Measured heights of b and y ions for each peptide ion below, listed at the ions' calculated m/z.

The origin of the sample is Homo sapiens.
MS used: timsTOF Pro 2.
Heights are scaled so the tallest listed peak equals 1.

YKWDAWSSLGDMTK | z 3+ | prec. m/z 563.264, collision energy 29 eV
494.228,0.938 [y4+]
548.261,0.336 [y10++]
551.249,0.641 [y5+]
593.272,0.773 [b4+]
664.309,0.680 [b5+]
664.333,0.336 [y6+]
751.365,0.570 [y7+]
838.398,1.000 [y8+]
1024.452,0.867 [b8+]
1024.477,0.070 [y9+]

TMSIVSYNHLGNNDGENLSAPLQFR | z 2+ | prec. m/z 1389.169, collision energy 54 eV
175.119,0.094 [y1+]
433.212,1.000 [b4+]
660.383,0.833 [y5+]
1045.579,0.240 [y9+]
1146.561,0.229 [b10+]
1231.643,0.094 [y11+]
1346.670,0.500 [y12+]

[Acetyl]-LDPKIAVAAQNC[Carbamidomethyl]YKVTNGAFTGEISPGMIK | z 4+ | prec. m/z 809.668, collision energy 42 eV
260.197,0.196 [y2+]
391.237,0.337 [y3+]
448.259,0.156 [y4+]
545.312,1.000 [y5+]
590.308,0.249 [y11++]
632.344,0.471 [y6+]
745.428,0.268 [y7+]
811.416,0.299 [y16++]
874.470,0.223 [y8+]
875.464,0.108 [y17++]
931.492,0.536 [y9+]
1032.539,0.521 [y10+]
1102.562,0.167 [b20++]
1179.608,0.225 [y11+]
1229.099,0.022 [y23++]
1250.645,0.167 [y12+]
1307.666,0.127 [y13+]

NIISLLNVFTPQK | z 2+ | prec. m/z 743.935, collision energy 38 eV
228.134,0.543 [b2+]
275.171,0.543 [y2+]
341.218,0.320 [b3+]
372.224,0.985 [y3+]
428.250,0.756 [b4+]
473.272,0.574 [y4+]
541.334,0.731 [b5+]
620.340,0.467 [y5+]
654.418,0.513 [b6+]
719.409,0.416 [y6+]
768.461,0.178 [b7+]
833.452,0.782 [y7+]
867.530,0.619 [b8+]
946.536,1.000 [y8+]
1059.620,0.690 [y9+]
1146.652,0.629 [y10+]
1259.736,0.518 [y11+]
1340.757,0.279 [b12+]

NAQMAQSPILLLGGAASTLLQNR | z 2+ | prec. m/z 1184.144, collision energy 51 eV
314.146,0.892 [b3+]
417.220,0.768 [y3+]
445.186,0.674 [b4+]
516.224,0.806 [b5+]
530.305,0.744 [y4+]
643.389,0.085 [y5+]
644.282,0.597 [b6+]
731.314,0.830 [b7+]
744.436,0.364 [y6+]
828.367,0.403 [b8+]
831.468,0.465 [y7+]
902.505,0.419 [y8+]
941.451,0.512 [b9+]
973.543,0.194 [y9+]
1030.564,0.279 [y10+]
1054.535,0.527 [b10+]
1087.585,0.403 [y11+]
1167.619,1.000 [b11+]
1200.670,0.442 [y12+]
1280.703,0.333 [b12+]
1313.754,0.806 [y13+]
1337.725,0.349 [b13+]
1426.838,0.512 [y14+]
1465.783,0.349 [b15+]

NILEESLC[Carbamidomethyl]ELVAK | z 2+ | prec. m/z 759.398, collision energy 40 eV
228.134,0.645 [b2+]
317.218,0.238 [y3+]
341.218,0.459 [b3+]
430.302,0.027 [y4+]
470.261,0.262 [b4+]
559.345,0.421 [y5+]
599.304,0.202 [b5+]
686.336,0.186 [b6+]
719.376,0.443 [y6+]
799.420,0.210 [b7+]
832.460,0.355 [y7+]
919.492,0.459 [y8+]
1048.534,1.000 [y9+]
1088.493,0.210 [b9+]
1177.577,0.541 [y10+]
1201.577,0.175 [b10+]
1290.661,0.325 [y11+]
1300.645,0.224 [b11+]

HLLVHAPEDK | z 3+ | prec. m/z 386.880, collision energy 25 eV
251.150,0.339 [b2+]
262.140,0.621 [y2+]
300.684,1.000 [b5++]
336.203,0.190 [b6++]
364.234,0.303 [b3+]
391.182,0.278 [y3+]
449.251,0.312 [b8++]
454.745,0.404 [y8++]
463.303,0.364 [b4+]
488.235,0.217 [y4+]
511.287,0.269 [y9++]
559.272,0.303 [y5+]
600.362,0.269 [b5+]
671.399,0.275 [b6+]
696.331,0.318 [y6+]